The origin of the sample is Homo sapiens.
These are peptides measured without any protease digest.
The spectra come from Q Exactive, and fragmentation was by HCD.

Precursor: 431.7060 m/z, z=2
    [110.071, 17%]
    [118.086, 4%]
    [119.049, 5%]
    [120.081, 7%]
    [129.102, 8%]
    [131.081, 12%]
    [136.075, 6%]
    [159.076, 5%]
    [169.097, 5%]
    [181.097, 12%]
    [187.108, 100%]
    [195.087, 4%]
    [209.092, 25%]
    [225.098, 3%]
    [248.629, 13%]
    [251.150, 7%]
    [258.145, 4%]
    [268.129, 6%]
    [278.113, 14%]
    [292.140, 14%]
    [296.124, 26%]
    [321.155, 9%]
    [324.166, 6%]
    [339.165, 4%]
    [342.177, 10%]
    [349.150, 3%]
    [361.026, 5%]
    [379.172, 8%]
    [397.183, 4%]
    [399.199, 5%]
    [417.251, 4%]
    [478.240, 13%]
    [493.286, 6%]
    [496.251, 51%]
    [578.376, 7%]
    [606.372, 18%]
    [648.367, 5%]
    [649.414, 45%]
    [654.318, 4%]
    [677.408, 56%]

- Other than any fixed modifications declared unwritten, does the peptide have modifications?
  Yes. On the peptide: cyclisation to pyroglutamate on the N-terminus.

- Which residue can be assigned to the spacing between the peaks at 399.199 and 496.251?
  Gap: 97.052 | Match: proline (P) | Residue mass: 97.053

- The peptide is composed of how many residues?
  The peptide is 9 residues long.

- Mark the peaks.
  118.086 y1+ +V, 342.177 y3+ +HS, 399.199 y4+ +G, 496.251 y5+ +P, 248.629 y5++, 654.318 y7+ +SA, 209.092 b2+ +[Gln->pyro-Glu]-QP, 296.124 b3+ +S, 187.108 y2-H2O+, 324.166 y3-H2O+, 478.240 y5-H2O+, 278.113 b3-H2O+, 349.150 b4-H2O+, 181.097 a2+, 268.129 a3+, 131.081 internal SA-CO, 159.076 internal SA, 169.097 internal AP, 195.087 internal GH, 225.098 internal HS, 292.140 internal PGH, 379.172 internal PGHS, 110.071 immonium H

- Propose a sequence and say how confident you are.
  [Gln->pyro-Glu]-QPSAPGHSV (firm)

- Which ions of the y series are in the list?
  y1, y3, y4, y5 and y7.